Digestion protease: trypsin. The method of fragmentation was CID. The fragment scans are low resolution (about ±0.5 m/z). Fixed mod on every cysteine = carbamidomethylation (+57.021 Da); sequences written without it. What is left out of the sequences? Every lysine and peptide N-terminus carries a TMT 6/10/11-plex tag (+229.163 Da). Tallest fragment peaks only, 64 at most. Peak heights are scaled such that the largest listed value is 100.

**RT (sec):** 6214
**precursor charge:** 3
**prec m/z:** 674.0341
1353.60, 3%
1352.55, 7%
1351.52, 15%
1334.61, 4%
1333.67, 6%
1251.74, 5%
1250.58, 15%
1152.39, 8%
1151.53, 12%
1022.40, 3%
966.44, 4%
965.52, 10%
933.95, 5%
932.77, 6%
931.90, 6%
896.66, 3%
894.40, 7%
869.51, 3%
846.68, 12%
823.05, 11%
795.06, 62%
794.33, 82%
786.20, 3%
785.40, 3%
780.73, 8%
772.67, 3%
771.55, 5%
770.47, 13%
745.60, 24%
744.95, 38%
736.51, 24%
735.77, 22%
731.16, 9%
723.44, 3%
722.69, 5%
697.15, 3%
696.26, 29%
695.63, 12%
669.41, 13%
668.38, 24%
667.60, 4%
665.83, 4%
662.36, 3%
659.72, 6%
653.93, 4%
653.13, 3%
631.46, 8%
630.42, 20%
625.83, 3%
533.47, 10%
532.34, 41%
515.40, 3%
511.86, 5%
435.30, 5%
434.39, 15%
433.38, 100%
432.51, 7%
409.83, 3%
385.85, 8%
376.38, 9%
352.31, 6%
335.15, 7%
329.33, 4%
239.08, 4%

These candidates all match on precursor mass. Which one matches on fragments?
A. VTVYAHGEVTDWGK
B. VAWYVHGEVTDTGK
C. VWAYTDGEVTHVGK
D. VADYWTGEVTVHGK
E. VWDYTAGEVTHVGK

E
Count the b and y ions that match: 7 for A, 6 for B, 20 for C, 18 for D and 23 for E.

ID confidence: 0.99
Fragment matches: 329.33 b1, 376.38 y1 or y9^3+, 385.85 y5^2+, 433.38 y2, 434.39 y2 isotope, 511.86 b7^2+, 532.34 y3, 533.47 y3 isotope, 625.83 b9^2+, 630.42 b3, 631.46 b3 isotope, 668.38 prec-18^3+, 669.41 y4, 696.26 y11^2+, 735.77 b11-18^2+, 744.95 b11^2+, 770.47 y5, 771.55 y5 isotope, 785.40 b12-18^2+, 794.33 b12^2+, 823.05 b13^2+, 846.68 y13^2+, 869.51 y6, 894.40 b5, 965.52 b6, 966.44 b6 isotope, 1022.40 b7, 1151.53 b8, 1152.39 b8 isotope, 1250.58 b9, 1251.74 b9 isotope, 1333.67 b10-18, 1334.61 b10-18 isotope